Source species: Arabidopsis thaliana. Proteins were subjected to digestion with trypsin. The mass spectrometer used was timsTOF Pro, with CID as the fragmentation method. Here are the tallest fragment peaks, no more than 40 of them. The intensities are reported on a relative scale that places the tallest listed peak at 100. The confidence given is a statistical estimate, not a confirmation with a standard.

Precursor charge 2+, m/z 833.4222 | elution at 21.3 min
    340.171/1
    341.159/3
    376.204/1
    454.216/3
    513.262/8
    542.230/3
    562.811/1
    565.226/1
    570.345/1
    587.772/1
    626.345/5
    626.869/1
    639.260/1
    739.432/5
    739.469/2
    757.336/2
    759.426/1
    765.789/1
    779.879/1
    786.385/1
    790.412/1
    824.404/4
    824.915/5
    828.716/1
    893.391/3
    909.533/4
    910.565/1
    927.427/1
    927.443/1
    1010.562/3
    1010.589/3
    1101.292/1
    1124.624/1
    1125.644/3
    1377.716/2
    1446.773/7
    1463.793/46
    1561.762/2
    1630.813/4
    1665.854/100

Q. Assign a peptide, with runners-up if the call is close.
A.
#1 SDPNQNTGIIIHNSR: 99%

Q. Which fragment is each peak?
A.
1665.854 → precursor
1463.793 → y13
513.262 → y4
1446.773 → y13-NH3
824.915 → precursor-NH3 2+
626.345 → y5
739.432 → y6
909.533 → y8
824.404 → precursor-H2O 2+
1010.562 → y9
542.230 → b5
1561.762 → y14-NH3
1124.624 → y10
927.427 → b9
376.204 → y3
562.811 → y10 2+

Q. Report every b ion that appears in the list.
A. b5 and b9.

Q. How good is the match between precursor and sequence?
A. We calculate m/z 833.4188, so the error is +4.1 ppm.

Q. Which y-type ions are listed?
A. y3, y4, y5, y6, y8, y9, y10 and y13.